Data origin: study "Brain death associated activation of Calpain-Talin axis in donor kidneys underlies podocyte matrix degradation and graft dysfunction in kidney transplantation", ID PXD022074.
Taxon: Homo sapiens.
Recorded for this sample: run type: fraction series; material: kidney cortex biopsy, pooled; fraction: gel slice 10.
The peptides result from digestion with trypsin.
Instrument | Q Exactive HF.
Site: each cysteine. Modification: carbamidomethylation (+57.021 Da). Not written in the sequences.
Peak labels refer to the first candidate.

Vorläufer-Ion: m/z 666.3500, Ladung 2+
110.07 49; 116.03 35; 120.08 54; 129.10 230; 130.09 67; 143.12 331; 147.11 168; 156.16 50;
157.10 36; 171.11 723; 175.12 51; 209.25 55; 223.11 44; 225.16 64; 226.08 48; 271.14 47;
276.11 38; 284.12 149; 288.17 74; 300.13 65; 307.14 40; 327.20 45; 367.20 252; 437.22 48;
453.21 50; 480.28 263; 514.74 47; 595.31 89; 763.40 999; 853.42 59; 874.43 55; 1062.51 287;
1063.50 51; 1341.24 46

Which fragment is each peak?
y1 147.11 | y3 367.20 | y4 480.28 | y5 595.31 | y7 763.40 | y10 1062.51 | b2 171.11 | b4 327.20 | y1-H2O 129.10 | y1-NH3 130.09 | y8-NH3 874.43 | y8-H2O²⁺ 437.22 | a2 143.12 | int. VG 157.10 | int. VGN 271.14 | int. PAD 284.12 | int. GNQ 300.13

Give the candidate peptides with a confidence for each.
VAVGNQPADIGYK, 0.99

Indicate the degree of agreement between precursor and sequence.
The calculated value is m/z 666.3513, and the resulting error is -2.0 ppm.